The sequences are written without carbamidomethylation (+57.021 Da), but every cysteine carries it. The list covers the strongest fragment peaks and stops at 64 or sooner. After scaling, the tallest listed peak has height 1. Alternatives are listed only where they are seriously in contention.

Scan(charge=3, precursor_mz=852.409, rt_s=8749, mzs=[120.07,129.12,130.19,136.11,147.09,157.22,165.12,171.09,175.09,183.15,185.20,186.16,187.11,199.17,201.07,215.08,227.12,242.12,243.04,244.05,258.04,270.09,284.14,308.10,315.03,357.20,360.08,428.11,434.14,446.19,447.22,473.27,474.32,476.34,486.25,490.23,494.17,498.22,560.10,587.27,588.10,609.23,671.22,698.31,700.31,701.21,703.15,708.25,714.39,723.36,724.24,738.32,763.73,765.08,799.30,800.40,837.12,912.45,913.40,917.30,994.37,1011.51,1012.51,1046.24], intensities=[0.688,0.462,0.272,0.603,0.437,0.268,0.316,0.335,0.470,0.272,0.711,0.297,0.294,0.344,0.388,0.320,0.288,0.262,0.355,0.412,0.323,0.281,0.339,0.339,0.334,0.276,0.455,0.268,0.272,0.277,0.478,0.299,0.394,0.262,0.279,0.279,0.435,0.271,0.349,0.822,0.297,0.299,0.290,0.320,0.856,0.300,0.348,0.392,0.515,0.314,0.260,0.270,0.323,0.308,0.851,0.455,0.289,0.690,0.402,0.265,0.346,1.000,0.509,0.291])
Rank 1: FCEGDVEYDDNTVVIVLNLGQR (confidence 99%)
Molecular formula: C110H171N29O39S
Monoisotopic mass: 2554.2010 Da
Matched intensity: 44%
Observed mass: 2554.205 Da
Fragment annotation: {"y9": 1011.51, "y6": 700.31, "y7": 799.30, "y5": 587.27, "y8": 912.45, "immonium F": 120.07, "immonium Y": 136.11, "y9 13C": 1012.51, "y1": 175.09, "y3": 360.08, "y7 13C": 800.40, "b4": 494.17, "y8 13C": 913.40, "b6": 708.25, "b2": 308.10, "b13-H2O^2": 763.73, "b12^2": 723.36, "y6 13C": 701.21, "b5": 609.23, "y4": 473.27, "y5 13C": 588.10, "b7": 837.12}

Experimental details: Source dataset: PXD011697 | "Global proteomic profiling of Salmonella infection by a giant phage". Biological source: Salmonella phage SPN3US. The sample: material: cells; medium: M9CA medium with glucose. The sample was digested using trypsin. Acquisition instrument: Orbitrap Fusion Lumos. Fragment masses are of low resolution, good to about 0.5 m/z.